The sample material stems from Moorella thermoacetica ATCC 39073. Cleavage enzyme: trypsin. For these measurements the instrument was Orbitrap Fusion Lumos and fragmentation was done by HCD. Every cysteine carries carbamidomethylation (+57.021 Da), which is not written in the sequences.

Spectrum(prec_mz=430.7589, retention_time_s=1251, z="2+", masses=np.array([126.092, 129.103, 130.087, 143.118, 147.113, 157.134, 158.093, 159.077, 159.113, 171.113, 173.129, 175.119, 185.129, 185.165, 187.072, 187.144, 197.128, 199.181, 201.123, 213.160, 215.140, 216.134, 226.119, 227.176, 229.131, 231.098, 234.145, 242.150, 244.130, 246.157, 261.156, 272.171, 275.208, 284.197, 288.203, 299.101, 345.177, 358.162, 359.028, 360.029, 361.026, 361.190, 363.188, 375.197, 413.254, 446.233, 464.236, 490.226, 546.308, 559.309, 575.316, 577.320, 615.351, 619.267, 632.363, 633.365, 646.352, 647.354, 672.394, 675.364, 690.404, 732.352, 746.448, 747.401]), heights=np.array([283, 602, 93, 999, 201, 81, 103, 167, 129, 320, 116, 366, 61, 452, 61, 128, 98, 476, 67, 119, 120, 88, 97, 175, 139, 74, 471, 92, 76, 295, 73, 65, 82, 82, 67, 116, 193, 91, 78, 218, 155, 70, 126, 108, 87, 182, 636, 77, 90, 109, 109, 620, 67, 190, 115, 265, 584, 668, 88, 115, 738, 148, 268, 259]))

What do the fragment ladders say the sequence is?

With a charge of 2+, the precursor at m/z 430.7589 amounts to 859.503 Da as a neutral molecule.

y ladder from the C-terminus, baseline water + proton = 19.018:
y1 147.113: +128.095 = K
y2 234.145: +87.032 = S
y3 363.188: +129.043 = E
y4 464.236: +101.048 = T
y5 577.320: +113.084 = L/I
y6 690.404: +113.084 = L/I
What is left from the last y ion to MH+: 170.11 = a gap that may be A + V, or G + L/I (this step gives no order)

b ions read from the N-terminal end; the starting point is a proton (1.007):
b2 171.113: +170.106 = a gap that may be A + V, or G + L/I (this step gives no order)
b3 284.197: +113.084 = L/I

Partial sequence: [170.106]LLTESK. Leu and Ile weigh the same, so both are written L.

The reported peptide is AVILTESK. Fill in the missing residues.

170.106: AV, 170.106 by calculation
Calculated mass 859.501 Da; observed 859.503 Da.

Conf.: 99%
Explained peaks: 129.103 -> y1-H2O, 130.087 -> y1-NH3, 143.118 -> a2, 147.113 -> y1, 171.113 -> b2, 216.134 -> y2-H2O, 234.145 -> y2, 284.197 -> b3, 345.177 -> y3-H2O, 363.188 -> y3, 464.236 -> y4, 559.309 -> y5-H2O, 577.320 -> y5, 672.394 -> y6-H2O, 690.404 -> y6